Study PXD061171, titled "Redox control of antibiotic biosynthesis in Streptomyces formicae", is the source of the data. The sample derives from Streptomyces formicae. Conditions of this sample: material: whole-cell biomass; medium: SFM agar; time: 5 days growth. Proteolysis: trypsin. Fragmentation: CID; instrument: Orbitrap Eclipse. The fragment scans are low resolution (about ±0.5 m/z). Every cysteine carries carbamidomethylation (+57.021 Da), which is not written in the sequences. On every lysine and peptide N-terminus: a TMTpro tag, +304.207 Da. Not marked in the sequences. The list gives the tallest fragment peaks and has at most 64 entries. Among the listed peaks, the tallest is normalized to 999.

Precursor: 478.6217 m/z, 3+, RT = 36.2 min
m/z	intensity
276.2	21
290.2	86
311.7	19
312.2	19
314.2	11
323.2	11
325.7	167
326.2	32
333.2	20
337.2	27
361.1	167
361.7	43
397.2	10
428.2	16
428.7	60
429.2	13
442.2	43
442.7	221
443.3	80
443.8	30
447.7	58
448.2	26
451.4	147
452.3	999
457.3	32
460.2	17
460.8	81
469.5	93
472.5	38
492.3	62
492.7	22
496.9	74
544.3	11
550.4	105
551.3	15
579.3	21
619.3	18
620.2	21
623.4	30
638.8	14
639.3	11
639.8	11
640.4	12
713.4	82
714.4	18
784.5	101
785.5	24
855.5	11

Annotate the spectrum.
451.4 y1; 550.4 y2; 713.4 y3; 784.5 y4; 855.5 y5; 496.9 y6^2; 579.3 b2; 290.2 b2^2; 325.7 b3^2; 361.1 b4^2; 442.7 b5^2; 492.3 b6^2; 714.4 y3+i; 785.5 y4+i

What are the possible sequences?
HHAAYVK
Probability correct: 99%

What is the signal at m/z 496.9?
m/z 496.9 is y6^2: the last 6 residues (HAAYVK), charge 2+.

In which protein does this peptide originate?
Superoxide dismutase (KY5_2762, A0A291Q7L3), residues 32 to 38 (shared; other genes: 1).

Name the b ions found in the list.
b2, b3, b4, b5 and b6.

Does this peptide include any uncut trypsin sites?
None.